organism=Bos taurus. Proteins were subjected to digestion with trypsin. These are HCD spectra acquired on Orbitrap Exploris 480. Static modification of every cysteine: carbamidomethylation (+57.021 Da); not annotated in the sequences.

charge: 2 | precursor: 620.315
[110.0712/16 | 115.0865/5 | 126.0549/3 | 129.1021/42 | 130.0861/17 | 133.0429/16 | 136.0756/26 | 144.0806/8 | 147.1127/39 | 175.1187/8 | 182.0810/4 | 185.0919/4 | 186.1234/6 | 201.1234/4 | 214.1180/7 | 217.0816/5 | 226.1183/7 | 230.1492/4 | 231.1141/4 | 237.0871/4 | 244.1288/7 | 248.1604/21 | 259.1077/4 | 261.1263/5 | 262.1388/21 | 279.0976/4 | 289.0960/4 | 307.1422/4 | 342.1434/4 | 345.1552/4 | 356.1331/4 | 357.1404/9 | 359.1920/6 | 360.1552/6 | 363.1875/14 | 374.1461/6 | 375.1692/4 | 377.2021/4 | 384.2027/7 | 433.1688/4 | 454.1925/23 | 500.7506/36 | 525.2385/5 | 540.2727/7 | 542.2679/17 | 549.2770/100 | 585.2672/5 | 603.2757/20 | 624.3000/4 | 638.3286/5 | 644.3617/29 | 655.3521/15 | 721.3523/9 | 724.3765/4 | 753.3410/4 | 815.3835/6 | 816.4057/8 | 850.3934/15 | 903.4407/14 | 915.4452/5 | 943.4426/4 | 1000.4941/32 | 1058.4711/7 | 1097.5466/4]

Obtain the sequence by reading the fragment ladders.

Charge 2+ and m/z 620.315 put the neutral mass of the precursor at 1238.615 Da.

Starting from water plus a proton (19.018), the y series reads from the C-terminus:
y1 147.1127: +128.0949 = K
y2 248.1604: +101.0477 = T
y3 377.2021: +129.0417 = E
y? 644.3617: +267.1596 = a gap of unknown composition
y? 816.4057: +172.0440 = a gap (could be D + G, in either order)
y? 903.4407: +87.0350 = S
y? 1000.4941: +97.0534 = P
y? 1097.5466: +97.0525 = P
Going from the last y ion to the whole peptide (MH+): 142.08 = possibly A + A

Result: [142.08]PPS[172.0440][267.1596]ETK, incomplete where a mass is shown.

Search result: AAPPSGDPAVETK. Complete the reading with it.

The gap of 142.08 is AA, calculated 142.074.
The gap of 172.0440 is GD, calculated 172.048.
The gap of 267.1596 is PAV, calculated 267.158.
Peptide mass: 1238.614 Da (calculated).

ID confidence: confident
Labelled peaks:
mz,ion
147.11,y(1)
248.16,y(2)
377.20,y(3)
644.36,y(6)
816.41,y(8)
903.44,y(9)
1000.49,y(10)
500.75,y(10)++
1097.55,y(11)
549.28,y(11)++
129.10,y(1)-H2O
130.09,y(1)-NH3
230.15,y(2)-H2O
359.19,y(3)-H2O
540.27,y(11)-H2O++
115.09,a(2)
185.09,internal PS
357.14,internal PSGD
454.19,internal PPSGD